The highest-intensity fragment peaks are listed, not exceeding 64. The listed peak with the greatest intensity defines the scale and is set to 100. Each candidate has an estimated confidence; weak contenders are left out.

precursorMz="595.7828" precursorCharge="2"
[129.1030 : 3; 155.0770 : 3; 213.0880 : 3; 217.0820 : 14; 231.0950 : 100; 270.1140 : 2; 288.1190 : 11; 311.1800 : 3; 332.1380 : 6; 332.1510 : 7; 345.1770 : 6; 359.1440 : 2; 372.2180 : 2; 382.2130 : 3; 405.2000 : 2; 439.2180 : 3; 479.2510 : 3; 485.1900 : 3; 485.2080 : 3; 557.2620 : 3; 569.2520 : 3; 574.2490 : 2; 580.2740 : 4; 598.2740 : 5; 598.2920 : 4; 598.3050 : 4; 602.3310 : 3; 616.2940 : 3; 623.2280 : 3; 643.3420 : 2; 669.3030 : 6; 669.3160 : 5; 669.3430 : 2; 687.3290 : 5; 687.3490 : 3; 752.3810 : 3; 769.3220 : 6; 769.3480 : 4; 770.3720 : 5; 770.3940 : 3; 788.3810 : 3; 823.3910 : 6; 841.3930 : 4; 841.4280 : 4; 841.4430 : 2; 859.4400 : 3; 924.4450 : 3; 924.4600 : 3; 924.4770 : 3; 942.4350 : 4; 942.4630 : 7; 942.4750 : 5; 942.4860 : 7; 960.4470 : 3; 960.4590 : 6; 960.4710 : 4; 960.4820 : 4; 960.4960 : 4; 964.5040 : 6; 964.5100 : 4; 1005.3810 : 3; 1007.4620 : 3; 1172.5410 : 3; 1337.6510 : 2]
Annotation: [(231.0950, "y2"), (332.1510, "y3"), (217.0820, "b2"), (288.1190, "b3"), (616.2940, "b7"), (687.3290, "b8"), (788.3810, "b9"), (960.4590, "b11"), (213.0880, "y2-H2O"), (557.2620, "y6-H2O"), (485.2080, "b6-H2O"), (598.2920, "b7-H2O"), (669.3160, "b8-H2O"), (770.3720, "b9-H2O"), (841.3930, "b10-H2O"), (942.4630, "b11-H2O"), (345.1770, "ATAT internal")]
Possible peptides:
1. TDAAGSIATATPD, 99%
Calculated mass: 1189.5463 Da; Error: +4.0 ppm; Matched intensity: 54%; Bonds covered: 7 of 12; Protein match: N-acetyl-D-glucosamine kinase (NAGK, Q9UJ70); Organism: Homo sapiens; Precursor neutral mass: 1189.551 Da; Stretches of unproven order: T1-D2, A4-I7, P12-D13

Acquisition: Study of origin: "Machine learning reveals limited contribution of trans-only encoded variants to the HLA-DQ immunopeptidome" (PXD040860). The sample analysed here came from Homo sapiens. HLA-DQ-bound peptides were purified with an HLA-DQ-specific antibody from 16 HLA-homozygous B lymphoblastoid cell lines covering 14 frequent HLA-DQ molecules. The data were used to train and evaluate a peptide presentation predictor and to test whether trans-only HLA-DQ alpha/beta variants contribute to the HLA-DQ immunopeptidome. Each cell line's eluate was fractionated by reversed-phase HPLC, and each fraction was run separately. Recorded for this sample: run type: fraction series; strain: IHW09090; material: HLA-homozygous B lymphoblastoid cells; medium: RPMI with 15% fetal bovine serum and sodium pyruvate; extract: HLA-DQ-bound peptides (SPVL3 antibody affinity eluate); fraction: RP-HPLC fraction 16. Which protease was used? None; the peptides were measured undigested. Acquired on TripleTOF 5600.